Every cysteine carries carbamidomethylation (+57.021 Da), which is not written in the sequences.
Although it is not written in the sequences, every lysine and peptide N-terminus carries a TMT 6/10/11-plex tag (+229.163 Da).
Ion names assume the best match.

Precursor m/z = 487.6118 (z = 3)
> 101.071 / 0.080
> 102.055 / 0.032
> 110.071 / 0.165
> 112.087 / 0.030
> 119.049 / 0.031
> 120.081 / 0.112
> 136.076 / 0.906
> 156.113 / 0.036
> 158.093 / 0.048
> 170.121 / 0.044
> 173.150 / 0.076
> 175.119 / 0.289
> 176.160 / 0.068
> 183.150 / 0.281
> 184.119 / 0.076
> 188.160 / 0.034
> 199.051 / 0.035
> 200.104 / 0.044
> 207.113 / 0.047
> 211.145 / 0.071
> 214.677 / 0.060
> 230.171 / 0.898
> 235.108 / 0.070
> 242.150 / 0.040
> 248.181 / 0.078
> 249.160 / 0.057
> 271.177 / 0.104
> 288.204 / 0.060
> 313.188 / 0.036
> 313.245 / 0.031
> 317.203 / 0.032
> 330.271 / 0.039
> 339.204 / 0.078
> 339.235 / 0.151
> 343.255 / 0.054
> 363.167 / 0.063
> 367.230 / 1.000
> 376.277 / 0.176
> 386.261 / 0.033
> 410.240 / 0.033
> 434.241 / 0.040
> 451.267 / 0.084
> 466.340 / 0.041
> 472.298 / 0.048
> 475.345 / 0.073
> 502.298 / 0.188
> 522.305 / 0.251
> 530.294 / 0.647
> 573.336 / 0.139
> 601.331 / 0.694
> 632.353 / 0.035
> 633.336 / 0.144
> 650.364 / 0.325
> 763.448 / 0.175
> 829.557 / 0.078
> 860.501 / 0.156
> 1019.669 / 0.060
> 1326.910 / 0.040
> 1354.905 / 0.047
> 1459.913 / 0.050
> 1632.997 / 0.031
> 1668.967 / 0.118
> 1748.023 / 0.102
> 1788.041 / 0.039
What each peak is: b1 at 367.230, imm. Y at 136.076, intact tag at 230.171, b3 at 601.331, b2 at 530.294, y5 at 650.364, y1 at 175.119, internal-PL-28 at 183.150, y4 at 522.305, a2 at 502.298, y6 at 763.448, imm. H at 110.071, y7 at 860.501, a1 at 339.235, y5-17 at 633.336, a3 at 573.336, y2-17 at 271.177, y3 at 451.267, imm. Q at 101.071, internal-PLQ at 339.204, b1^2 at 184.119, internal-PL at 211.145, internal-YA at 235.108, internal-QAY at 363.167, y2 at 288.204, y1-17 at 158.093, internal-YA-28 at 207.113, internal-QA at 200.104, y3-17 at 434.241, internal-LQ at 242.150, internal-LQA at 313.188, internal-APLQ at 410.240, imm. R-17 at 112.087
Possible identities: {"HYAPLQAYLR": 0.99}
Calculated monoisotopic mass: 1459.8139 Da; Matched intensity: 81%; Bond coverage: 9 of 9; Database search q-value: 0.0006; Protein: E1A-binding protein p400 (EP400, Q96L91); Residues: 410-419; Protein's organism: Homo sapiens; Measured neutral mass: 1459.814 Da; Order not fixed by the main ion series: none

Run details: The sample was taken from Homo sapiens. The sample: strain: iPSC line with NKX2-1 GFP and SFTPC tdTomato reporters; material: iPSC-derived alveolar epithelial type 2 cells; genotype: doxycycline-inducible KRAS G12D in AAVS1; extract: whole proteome; tmt mix: doxycycline vs vehicle. Proteins were digested with trypsin. Mass spectrometer used: Q Exactive HF-X. Note that fragments of known charge are reported as if singly charged.